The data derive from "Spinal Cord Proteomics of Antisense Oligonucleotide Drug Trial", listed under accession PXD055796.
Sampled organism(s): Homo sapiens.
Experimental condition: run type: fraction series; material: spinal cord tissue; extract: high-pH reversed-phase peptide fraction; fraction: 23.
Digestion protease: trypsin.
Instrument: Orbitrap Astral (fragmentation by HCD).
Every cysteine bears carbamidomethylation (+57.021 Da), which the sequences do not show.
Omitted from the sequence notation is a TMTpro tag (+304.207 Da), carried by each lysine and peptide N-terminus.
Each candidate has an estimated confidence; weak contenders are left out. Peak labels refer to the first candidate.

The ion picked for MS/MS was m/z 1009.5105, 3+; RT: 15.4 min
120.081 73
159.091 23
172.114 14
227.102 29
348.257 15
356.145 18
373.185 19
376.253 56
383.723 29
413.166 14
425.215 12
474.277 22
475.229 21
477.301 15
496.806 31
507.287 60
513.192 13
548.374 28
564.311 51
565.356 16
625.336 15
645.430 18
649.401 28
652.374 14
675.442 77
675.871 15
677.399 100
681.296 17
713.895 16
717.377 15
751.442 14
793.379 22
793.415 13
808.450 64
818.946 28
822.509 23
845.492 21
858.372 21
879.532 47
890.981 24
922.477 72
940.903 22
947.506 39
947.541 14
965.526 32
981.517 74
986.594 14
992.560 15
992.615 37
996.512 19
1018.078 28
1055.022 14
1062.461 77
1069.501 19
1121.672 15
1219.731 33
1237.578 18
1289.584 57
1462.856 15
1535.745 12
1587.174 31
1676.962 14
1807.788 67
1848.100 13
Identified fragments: 425.215 [y3], 858.372 [y7], 1062.461 [y9], 1289.584 [y12], 1807.788 [y16], 675.442 [b4], 822.509 [b5], 879.532 [b6], 992.615 [b7], 1219.731 [b9], 356.145 [internal PEE], 120.081 [imm(F)]
Candidates, best first:
- SLGLFGLQVPEEYGGLGFSNTMYSR, probability 90%
Modifications: only the fixed ones; Molecular formula: C131[13C]7H209N31[15N]2O41S; Calculated monoisotopic mass: 3025.5180 Da; Precursor error: -2.7 ppm; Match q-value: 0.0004; Observed mass: 3025.510 Da